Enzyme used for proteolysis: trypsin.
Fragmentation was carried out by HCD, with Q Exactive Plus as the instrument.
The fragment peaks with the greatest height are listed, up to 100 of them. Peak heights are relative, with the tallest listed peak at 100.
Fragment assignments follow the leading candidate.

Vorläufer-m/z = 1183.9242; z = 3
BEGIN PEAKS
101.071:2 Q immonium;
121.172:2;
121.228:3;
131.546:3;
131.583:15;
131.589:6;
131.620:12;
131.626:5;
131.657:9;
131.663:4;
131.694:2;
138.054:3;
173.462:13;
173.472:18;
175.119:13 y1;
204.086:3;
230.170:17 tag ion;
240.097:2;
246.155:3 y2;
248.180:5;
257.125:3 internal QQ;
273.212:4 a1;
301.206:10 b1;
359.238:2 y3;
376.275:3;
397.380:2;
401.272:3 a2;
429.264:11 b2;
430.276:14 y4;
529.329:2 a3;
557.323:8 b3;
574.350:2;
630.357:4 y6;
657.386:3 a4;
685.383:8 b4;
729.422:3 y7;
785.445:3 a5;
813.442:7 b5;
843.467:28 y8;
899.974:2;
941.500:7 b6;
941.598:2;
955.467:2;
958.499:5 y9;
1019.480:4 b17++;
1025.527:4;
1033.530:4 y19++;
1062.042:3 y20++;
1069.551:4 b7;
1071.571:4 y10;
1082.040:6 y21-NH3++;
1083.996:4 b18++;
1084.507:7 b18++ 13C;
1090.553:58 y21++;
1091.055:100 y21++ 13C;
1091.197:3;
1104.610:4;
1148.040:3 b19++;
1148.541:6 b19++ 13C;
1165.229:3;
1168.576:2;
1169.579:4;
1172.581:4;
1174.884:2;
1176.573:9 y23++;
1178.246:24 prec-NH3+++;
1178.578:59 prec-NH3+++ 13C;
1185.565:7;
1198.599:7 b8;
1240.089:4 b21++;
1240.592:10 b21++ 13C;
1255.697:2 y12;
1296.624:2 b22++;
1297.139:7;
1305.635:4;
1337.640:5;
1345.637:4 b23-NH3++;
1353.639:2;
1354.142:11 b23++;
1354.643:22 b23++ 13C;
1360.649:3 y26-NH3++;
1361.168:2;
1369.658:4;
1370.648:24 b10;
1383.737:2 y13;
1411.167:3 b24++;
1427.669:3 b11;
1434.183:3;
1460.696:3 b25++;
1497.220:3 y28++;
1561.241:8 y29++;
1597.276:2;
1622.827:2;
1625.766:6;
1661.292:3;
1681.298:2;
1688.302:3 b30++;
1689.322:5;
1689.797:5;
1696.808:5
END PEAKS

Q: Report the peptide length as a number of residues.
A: A total of 31 residues.

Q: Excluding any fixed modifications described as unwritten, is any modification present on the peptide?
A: Yes (a TMT 6/10/11-plex tag on the N-terminus).

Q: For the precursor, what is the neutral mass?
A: A neutral mass of 3548.751 Da follows from (m/z − 1.00728) × 3.

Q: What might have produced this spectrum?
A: [TMT6plex]-AQQQQQQEGDGGPGNREEQALLDNVAEALAR
Posterior probability: 99%

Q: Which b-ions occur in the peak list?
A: b1, b2, b3, b4, b5, b6, b7, b8, b10, b11, b17, b18, b19, b21, b22, b23, b24, b25 and b30.

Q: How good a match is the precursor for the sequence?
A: The error is +2.8 ppm, given a calculated m/z of 1183.9208.